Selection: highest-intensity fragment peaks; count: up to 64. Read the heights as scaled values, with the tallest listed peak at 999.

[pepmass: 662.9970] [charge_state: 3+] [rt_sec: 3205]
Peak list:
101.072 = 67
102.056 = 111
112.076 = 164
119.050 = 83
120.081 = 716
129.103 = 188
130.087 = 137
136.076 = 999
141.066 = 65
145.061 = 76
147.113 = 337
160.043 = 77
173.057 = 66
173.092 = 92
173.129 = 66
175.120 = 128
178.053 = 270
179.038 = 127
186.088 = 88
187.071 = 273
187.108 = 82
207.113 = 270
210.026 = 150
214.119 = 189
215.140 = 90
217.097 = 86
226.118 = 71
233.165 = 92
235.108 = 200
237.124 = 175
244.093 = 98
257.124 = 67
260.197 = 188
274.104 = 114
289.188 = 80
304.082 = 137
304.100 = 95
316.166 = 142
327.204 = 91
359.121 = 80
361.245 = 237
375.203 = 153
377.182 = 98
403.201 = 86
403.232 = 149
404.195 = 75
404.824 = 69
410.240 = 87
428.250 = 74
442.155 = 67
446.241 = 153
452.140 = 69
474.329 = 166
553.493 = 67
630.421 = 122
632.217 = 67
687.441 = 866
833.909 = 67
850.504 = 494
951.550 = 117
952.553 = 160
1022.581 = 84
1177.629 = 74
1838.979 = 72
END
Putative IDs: {"FSVSGEGEGDATYGK[Formyl]LTLK": "fairly high"}
Formula: C87H135N21O32 | Calculated monoisotopic mass: 1985.9582 Da | Share of listed intensity explained: 68% | Bonds covered: 10 of 18 | From protein: Green fluorescent protein (GFP, P42212) | Protein's organism: Aequorea victoria | Order not shown by the fragments: F1-S2, V3-D10
Matched peaks:
ion	m/z
y1	147.11
y2	260.20
y3	361.25
y4	474.33
y5	630.42
y6	687.44
y7	850.50
y8	951.55
y9	1022.58
b2	235.11
y1-H2O	129.10
y1-NH3	130.09
b2-H2O	217.10
b3-H2O	316.17
b4-H2O	403.20
a2	207.11
internal SG	145.06
internal GD	173.06
internal AT	173.09
internal GE	187.07
internal SV	187.11
internal GK[Formyl]	214.12
internal LT	215.14
internal GEG	244.09
internal SGE	274.10
internal GK[Formyl]L	327.20
internal GEGD	359.12
internal YGK[Formyl]	377.18
internal GK[Formyl]LT	428.25
imm. E	102.06
imm. F	120.08
imm. Y	136.08

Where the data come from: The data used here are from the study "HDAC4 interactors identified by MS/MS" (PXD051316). Origin (species): Homo sapiens. Sample details: strain: SK-LMS-1; material: cell lysate; genotype: HDAC4-GFP expression; treatment: HDAC4-GFP pull-down (GFP-Trap beads); extract: immunoprecipitate, in-gel trypsin digest; method: nano LC-MS/MS, Top20 data-dependent acquisition. Digest: trypsin. Fragmentation technique: HCD.